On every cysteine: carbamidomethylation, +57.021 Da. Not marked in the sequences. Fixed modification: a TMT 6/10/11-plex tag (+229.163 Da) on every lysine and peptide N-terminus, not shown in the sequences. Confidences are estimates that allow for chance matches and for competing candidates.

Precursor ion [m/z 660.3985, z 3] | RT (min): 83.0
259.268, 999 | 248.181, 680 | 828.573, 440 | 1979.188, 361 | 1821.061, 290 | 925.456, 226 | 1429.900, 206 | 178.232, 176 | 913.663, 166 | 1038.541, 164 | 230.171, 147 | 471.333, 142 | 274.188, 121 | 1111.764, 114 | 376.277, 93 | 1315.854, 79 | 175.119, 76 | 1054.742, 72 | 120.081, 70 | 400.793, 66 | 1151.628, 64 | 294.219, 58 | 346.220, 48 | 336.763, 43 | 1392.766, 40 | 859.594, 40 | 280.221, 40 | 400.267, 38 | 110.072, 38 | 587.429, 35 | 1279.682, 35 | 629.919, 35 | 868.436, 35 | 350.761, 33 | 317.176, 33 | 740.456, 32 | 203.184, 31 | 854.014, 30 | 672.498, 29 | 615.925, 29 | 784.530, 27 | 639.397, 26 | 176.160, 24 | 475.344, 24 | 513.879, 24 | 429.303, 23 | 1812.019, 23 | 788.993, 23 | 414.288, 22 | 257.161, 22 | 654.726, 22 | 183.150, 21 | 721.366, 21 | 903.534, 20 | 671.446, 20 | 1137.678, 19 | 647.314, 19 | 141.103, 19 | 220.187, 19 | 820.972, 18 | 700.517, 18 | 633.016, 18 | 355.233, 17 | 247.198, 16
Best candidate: KIQLIGFGNFEVR [confident]
Modifications: only the fixed ones
Calculated mass: 1978.1770 Da
Mass error: -1.7 ppm
Explained intensity: 45%
Bonds covered: 12 of 12
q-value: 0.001
Measured neutral mass: 1978.174 Da
Cleavage: one end was not made by the enzyme
Assigned peaks: b3 (828.57); precursor (1979.19); y8 (925.46); b9 (1429.90); y9 (1038.54); cleaved tag (230.17); b4++ (471.33); y2 (274.19); b6 (1111.76); b8 (1315.85); y1 (175.12); b5 (1054.74); Imm-F (120.08); y10 (1151.63); b1++ (294.22); y12 (1392.77); b1 (587.43); y11 (1279.68); b7++ (629.92); y7 (868.44); b2++ (350.76); b10++ (788.99); y2-NH3 (257.16); precursor-NH3+++ (654.73); y6 (721.37); y5-NH3 (647.31); b2 (700.52); internal-IQL (355.23)

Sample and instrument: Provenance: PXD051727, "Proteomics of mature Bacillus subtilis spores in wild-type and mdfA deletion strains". The biological material was derived from Bacillus subtilis PY79. Digestion: trypsin. Spectra were acquired on Orbitrap Fusion.